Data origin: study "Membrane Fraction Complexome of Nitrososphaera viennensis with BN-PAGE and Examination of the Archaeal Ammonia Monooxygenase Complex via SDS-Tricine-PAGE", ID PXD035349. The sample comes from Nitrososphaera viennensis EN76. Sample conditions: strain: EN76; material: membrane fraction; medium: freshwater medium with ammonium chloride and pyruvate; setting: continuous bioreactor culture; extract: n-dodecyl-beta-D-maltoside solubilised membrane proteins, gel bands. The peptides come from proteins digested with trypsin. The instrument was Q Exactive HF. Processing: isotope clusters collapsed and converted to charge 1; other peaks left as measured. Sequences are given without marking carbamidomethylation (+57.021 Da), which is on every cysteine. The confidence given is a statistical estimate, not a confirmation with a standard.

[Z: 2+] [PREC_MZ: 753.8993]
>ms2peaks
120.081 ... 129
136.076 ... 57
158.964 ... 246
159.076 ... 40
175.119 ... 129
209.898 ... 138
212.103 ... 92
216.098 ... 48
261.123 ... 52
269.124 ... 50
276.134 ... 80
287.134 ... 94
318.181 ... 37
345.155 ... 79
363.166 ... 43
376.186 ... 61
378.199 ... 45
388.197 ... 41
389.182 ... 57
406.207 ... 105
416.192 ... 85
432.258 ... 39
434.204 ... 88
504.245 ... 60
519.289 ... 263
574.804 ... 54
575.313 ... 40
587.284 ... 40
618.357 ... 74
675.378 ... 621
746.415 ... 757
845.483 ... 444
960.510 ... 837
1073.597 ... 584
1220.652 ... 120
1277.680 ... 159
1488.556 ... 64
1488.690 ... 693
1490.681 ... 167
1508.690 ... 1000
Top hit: ASAGFLDVAGVSSVAR
P(correct): 0.99
Modified residues: none | Elemental formula: C65H107N19O22 | Theoretical neutral mass: 1505.7838 Da | Mass error: +0.2 ppm | Measured neutral mass: 1505.784 Da
Ions assigned:
imm. F	120.081
b2	159.076
y1	175.119
b3-H2O	212.103
int. SAG	216.098
b4-H2O	269.124
int. AGF	276.134
b4	287.134
int. GFL	318.181
int. SAGF	363.166
int. FLD	376.186
a5	406.207
b5-H2O	416.192
y4	432.258
b5	434.204
y5	519.289
y6	618.357
y7	675.378
y8	746.415
y9	845.483
y10	960.510
y11	1073.597
y12	1220.652
y13	1277.680